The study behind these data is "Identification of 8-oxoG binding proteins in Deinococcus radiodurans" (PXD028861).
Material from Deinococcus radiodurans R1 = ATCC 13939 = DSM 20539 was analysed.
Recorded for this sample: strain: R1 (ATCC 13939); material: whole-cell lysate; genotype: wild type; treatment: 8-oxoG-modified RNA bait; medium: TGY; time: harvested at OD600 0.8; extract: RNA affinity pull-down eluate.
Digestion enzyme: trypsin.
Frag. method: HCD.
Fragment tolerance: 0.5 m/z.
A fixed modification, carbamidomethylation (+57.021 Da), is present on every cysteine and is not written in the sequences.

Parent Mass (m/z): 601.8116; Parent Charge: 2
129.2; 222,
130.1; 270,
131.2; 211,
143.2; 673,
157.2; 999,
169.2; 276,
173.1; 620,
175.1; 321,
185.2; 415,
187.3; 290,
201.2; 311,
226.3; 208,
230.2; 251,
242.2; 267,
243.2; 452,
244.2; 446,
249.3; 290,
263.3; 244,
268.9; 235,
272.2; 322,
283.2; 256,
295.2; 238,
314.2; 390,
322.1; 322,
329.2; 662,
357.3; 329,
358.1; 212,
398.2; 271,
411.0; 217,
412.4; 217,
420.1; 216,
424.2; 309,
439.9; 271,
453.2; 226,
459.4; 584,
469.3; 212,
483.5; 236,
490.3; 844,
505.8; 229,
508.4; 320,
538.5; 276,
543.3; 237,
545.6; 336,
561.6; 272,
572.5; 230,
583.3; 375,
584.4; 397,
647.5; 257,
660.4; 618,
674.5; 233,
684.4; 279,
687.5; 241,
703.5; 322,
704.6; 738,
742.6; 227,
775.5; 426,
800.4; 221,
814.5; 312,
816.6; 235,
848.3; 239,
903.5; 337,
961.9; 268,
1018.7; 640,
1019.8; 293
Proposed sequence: ALGDADGLPAFR
Match probability: 0.99
Competing matches: n/a
Modified residues: none; Precursor error: -0.4 ppm; Matched intensity: 26%; Backbone bonds with an ion: 8 of 11; Source protein: Restriction endonuclease (DR_B0144, Q9RZI4); Residues whose order the peaks leave open: A1-L2, G7-L8, P9-A10
Fragment assignments: 157.2 = a2 or y1-18; 175.1 = y1; 185.2 = b2; 242.2 = b3; 322.1 = y2; 357.3 = b4; 490.3 = y4; 543.3 = b6; 660.4 = y6; 775.5 = y7; 1018.7 = y10; 1019.8 = y10 isotope